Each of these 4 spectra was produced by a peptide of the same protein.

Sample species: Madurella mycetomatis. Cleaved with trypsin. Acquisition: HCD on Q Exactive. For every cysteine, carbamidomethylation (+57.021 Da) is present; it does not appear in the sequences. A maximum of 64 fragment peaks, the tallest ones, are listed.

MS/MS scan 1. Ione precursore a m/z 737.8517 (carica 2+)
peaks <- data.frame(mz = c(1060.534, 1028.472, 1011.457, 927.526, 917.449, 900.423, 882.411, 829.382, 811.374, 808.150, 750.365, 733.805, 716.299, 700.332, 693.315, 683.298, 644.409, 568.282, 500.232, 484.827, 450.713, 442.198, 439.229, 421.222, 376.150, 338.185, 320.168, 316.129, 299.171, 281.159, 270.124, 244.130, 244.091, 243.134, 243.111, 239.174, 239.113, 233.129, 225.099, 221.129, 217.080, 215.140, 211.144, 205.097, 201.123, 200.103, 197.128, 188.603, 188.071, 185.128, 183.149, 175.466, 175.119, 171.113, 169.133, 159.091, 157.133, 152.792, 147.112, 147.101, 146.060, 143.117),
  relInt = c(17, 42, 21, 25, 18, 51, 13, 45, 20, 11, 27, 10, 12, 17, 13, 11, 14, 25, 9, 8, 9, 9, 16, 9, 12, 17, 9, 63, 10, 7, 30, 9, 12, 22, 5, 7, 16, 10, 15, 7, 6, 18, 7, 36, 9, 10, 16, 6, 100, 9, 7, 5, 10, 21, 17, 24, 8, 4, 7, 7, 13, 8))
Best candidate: LSHTFNEAQIEW [secure]
Peak labels: imm(W) 159.091; int. AQ 200.103; b2 201.123; y1 205.097; int. IE-CO 215.140; int. SH 225.099; int. HT 239.113; int. IE 243.134; int. NE 244.091; y2-H2O 316.129; b3-H2O 320.168; b3 338.185; b4-H2O 421.222; b4 439.229; b8-NH3²⁺ 442.198; b8²⁺ 450.713; b5-H2O 568.282; b6 700.332; b7-H2O 811.374; b7 829.382; b8-H2O 882.411; b8 900.423; b9-NH3 1011.457; b9 1028.472

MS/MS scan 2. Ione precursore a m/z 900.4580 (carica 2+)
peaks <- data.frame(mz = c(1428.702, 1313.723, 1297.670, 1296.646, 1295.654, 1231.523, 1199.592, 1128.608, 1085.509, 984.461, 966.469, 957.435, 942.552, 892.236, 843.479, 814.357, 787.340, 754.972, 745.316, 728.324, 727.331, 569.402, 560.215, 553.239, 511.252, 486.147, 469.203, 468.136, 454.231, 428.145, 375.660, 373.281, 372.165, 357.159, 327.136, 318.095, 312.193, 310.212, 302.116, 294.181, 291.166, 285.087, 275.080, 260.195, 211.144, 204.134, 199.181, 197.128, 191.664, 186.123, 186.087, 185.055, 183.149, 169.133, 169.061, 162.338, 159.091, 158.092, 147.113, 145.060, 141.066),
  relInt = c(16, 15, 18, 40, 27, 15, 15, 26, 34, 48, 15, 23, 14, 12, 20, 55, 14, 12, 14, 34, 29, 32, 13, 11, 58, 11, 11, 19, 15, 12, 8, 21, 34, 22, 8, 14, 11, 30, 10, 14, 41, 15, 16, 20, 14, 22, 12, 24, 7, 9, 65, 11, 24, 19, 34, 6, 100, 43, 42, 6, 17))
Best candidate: NAWDGKDAVNCPVLIK [secure]
Peak labels: y1 147.113; a2 158.092; imm(W) 159.091; b2-NH3 169.061; b2 186.087; y2 260.195; int. PVL 310.212; int. CPV 357.159; b3 372.165; y3 373.281; y5 569.402; b7 787.340; y7 843.479; y8 942.552; b9 957.435; y10 1128.608; b11 1231.523; y12 1313.723

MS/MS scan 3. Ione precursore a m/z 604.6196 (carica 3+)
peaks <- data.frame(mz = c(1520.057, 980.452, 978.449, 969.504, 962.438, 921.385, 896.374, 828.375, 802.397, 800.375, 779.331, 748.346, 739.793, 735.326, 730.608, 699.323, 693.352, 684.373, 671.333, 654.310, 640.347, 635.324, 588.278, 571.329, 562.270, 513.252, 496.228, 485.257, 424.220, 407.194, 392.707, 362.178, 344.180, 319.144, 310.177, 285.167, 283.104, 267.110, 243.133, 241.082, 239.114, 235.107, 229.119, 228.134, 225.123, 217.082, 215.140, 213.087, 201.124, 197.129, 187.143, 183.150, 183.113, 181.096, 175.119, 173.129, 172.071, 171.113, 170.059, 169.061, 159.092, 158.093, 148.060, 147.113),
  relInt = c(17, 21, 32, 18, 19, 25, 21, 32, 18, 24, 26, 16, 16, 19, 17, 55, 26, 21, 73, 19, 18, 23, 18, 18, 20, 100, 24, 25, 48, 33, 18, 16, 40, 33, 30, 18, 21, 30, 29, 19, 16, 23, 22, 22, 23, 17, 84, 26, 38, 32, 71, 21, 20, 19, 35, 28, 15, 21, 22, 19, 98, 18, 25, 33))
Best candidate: RQNNWEEGNFINYK [secure]
Peak labels: y1 147.113; imm(W) 159.092; b2 285.167; y2 310.177; y3-NH3 407.194; y3 424.220; a4 485.257; b4-NH3 496.228; b4 513.252; y5 684.373; a6 800.375; b6 828.375

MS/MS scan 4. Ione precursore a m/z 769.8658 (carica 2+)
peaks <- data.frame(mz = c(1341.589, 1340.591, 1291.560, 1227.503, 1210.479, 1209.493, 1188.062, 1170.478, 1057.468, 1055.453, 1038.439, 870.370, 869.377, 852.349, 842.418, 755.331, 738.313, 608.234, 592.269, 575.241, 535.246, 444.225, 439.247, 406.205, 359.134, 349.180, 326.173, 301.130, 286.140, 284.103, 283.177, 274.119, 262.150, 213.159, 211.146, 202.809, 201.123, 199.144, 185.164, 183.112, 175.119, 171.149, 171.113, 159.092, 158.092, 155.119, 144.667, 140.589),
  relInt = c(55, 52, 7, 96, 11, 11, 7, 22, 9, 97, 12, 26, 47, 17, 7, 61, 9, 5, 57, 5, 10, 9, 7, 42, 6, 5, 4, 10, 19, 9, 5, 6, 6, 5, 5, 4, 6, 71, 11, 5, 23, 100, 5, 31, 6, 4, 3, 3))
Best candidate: VVIGDWNYGEGSSR [secure]
Peak labels: y1-NH3 158.092; imm(W) 159.092; int. IG 171.113; a2 171.149; y1 175.119; int. VI-CO 185.164; b2 199.144; int. VI 213.159; y2 262.150; int. IGD 286.140; int. WN 301.130; y3 349.180; int. GDW 359.134; y4 406.205; y5 535.246; y6-NH3 575.241; y6 592.269; y7-NH3 738.313; y7 755.331; y8-NH3 852.349; y8 869.377; y9-NH3 1038.439; y9 1055.453; y10 1170.478; y11-H2O 1209.493; y11-NH3 1210.479; y11 1227.503; y12 1340.591; y12 13C 1341.589

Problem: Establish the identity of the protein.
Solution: Aconitate hydratase, mitochondrial (MMYC01_203991, A0A175W3J0).

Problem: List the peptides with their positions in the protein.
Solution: RQNNWEEGNFINYK (39-52), NAWDGKDAVNCPVLIK (578-593), VVIGDWNYGEGSSR (664-677), LSHTFNEAQIEW (759-770).

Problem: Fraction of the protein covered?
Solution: That is 56 of 786 residues, so 7%.